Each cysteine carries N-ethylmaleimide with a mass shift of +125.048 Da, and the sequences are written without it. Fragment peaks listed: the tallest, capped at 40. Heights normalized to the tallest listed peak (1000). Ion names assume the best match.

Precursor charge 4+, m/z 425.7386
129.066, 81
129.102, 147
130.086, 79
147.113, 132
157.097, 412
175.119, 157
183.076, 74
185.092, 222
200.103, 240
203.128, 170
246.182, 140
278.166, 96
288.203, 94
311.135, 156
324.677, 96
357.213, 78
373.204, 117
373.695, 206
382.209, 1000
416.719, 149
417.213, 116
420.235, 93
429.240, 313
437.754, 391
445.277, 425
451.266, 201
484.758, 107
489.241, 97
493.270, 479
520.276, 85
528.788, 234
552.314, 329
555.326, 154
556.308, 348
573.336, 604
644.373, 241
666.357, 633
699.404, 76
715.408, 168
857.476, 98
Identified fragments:
b2++ 129.102
y1-NH3 130.086
y1 147.113
internal-AQ 200.103
y2 246.182
y3-NH3 357.213
b8-H2O++ 420.235
b8++ 429.240
y4 445.277
b9-NH3++ 484.758
b9++ 493.270
b10-NH3++ 520.276
b10++ 528.788
y5-NH3 556.308
y5 573.336
y6 644.373
b6 699.404
y7 715.408
b8 857.476
Best hit: KKAELESAQAAQAQVK (prob. 99%)
Chemical formula: C72H126N22O25 | Monoisotopic mass: 1698.9264 Da | Mass error: -0.7 ppm | Intensity explained: 45% | Cleavages seen: 9 of 15 | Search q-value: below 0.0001 | Protein match: N(Alpha)-acetyltransferase 15/16, isoform A (Naa15-16, Q9VWI2) | Location: 607-622 | Protein's organism: Drosophila melanogaster | Stretches of unproven order: A3-E6, S7-A8, A13-Q14

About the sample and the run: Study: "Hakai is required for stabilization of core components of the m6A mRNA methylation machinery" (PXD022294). Origin (species): Drosophila melanogaster. Proteins were cut into peptides with trypsin. Instrument: Q Exactive Plus, HCD.